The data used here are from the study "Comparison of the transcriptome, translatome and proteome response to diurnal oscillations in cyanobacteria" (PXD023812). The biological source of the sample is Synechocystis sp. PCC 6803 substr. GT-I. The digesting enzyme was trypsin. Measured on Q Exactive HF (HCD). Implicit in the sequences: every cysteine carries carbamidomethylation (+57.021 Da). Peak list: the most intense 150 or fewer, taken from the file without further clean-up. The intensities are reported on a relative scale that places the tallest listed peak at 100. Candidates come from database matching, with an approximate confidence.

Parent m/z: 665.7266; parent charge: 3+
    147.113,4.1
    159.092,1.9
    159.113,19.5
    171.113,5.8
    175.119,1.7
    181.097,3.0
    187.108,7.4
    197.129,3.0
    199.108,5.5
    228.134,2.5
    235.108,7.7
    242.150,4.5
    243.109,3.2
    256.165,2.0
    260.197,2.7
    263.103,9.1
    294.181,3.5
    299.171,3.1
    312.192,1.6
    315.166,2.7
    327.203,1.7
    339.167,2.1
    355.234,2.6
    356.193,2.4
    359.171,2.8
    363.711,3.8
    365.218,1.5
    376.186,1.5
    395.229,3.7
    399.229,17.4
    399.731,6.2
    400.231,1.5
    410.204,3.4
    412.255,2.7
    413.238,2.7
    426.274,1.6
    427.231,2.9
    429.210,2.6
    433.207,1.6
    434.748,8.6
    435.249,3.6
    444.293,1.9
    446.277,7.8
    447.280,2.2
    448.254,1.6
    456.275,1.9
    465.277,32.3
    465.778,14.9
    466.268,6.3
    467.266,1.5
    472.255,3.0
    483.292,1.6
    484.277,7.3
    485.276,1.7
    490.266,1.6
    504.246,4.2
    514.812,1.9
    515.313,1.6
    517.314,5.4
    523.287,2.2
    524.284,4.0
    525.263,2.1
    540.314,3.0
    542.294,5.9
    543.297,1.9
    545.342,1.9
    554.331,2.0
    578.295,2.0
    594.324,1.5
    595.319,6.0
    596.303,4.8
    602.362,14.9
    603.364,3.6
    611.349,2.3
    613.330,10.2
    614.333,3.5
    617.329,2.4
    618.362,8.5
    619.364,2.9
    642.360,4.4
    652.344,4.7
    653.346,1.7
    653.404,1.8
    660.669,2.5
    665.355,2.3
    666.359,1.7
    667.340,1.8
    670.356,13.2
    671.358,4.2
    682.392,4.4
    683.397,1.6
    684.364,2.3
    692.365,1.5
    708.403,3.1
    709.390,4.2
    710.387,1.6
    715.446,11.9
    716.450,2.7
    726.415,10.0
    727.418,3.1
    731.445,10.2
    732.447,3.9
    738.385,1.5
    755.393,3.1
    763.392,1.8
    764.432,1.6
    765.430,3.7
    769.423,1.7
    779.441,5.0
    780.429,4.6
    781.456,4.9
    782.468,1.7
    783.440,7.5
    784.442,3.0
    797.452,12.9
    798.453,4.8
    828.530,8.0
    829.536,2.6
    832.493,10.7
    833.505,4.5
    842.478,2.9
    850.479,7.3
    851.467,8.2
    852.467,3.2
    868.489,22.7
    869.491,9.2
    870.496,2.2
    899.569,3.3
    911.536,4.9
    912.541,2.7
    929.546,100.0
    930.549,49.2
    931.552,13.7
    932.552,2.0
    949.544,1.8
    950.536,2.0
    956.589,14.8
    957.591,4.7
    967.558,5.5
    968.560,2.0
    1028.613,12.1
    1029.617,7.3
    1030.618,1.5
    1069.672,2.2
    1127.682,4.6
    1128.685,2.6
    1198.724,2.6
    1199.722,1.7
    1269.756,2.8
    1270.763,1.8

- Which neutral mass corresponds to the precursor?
  The calculation (m/z − 1.00728) × 3 returns 1994.158 Da.

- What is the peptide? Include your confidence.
  SVQNLAIAAVVPTLTAWIK - 99%

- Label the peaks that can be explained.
  147.113 y1
260.197 y2
446.277 y3
517.314 y4
618.362 y5
731.445 y6
832.493 y7
929.546 y8
465.277 y8++
1028.613 y9
514.812 y9++
1127.682 y10
1198.724 y11
1269.756 y12
187.108 b2
315.166 b3
429.210 b4
542.294 b5
613.330 b6
726.415 b7
797.452 b8
868.489 b9
967.558 b10
911.536 y8-H2O
456.275 y8-H2O++
524.284 b5-H2O
525.263 b5-NH3
595.319 b6-H2O
596.303 b6-NH3
708.403 b7-H2O
709.390 b7-NH3
779.441 b8-H2O
780.429 b8-NH3
850.479 b9-H2O
851.467 b9-NH3
949.544 b10-H2O
950.536 b10-NH3
159.113 a2
171.113 AV internal
181.097 PT-H2O internal
197.129 VP internal
199.108 PT internal
228.134 VQ internal
242.150 AAV internal
243.109 QN internal
256.165 AIA internal
294.181 PTL-H2O internal
299.171 NLA internal
312.192 PTL internal
327.203 AIAA internal
355.234 IAAV internal
356.193 QNL internal
359.171 TAW internal
412.255 NLAI internal
413.238 PTLT internal
427.231 QNLA internal
472.255 LTAW internal
484.277 PTLTA internal
670.356 PTLTAW internal
159.092 imm. W
447.280 y3 13C
465.778 y8++ 13C
485.276 PTLTA internal 13C
515.313 y9++ 13C
543.297 b5 13C
614.333 b6 13C
619.364 y5 13C
671.358 PTLTAW internal 13C
710.387 b7-NH3 13C
727.418 b7 13C
732.447 y6 13C
798.453 b8 13C
852.467 b9-NH3 13C
869.491 b9 13C
870.496 b9 13C2
912.541 y8-H2O 13C
930.549 y8 13C
931.552 y8 13C2
932.552 y8 13C3
968.560 b10 13C
1029.617 y9 13C
1030.618 y9 13C2
1128.685 y10 13C
1199.722 y11 13C
1270.763 y12 13C